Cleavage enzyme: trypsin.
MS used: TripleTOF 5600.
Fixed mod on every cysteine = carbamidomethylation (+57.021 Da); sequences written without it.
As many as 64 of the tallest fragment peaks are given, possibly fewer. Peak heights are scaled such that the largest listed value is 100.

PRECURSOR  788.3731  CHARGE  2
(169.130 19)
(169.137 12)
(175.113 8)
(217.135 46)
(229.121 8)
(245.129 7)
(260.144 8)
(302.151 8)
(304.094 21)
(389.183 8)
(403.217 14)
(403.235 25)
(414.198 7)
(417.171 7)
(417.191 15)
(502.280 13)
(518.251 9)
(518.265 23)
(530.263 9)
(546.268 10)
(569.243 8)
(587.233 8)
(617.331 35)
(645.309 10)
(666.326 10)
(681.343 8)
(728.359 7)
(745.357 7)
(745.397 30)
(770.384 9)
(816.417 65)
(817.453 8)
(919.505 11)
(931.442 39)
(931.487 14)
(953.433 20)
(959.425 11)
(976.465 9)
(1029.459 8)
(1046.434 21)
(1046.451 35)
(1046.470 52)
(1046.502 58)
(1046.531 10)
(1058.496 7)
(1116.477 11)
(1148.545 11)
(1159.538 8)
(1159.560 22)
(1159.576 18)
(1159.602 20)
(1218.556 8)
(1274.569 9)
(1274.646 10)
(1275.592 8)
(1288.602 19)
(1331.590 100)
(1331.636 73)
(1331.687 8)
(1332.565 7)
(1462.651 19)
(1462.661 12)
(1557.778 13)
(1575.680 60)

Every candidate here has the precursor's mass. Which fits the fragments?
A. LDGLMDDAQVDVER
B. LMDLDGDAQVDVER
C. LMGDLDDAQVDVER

The answer is C.

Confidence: very high, 99%
Peaks accounted for:
217.135 → a2
245.129 → b2
302.151 → b3
304.094 → MGD internal
403.235 → y3
414.198 → DAQV internal
518.251 → y4
530.263 → b5
617.331 → y5
728.359 → y6-NH3
745.397 → y6
816.417 → y7
931.442 → y8
959.425 → b9
1029.459 → y9-NH3
1046.470 → y9
1058.496 → b10
1159.560 → y10
1274.569 → y11
1331.590 → y12
1462.651 → y13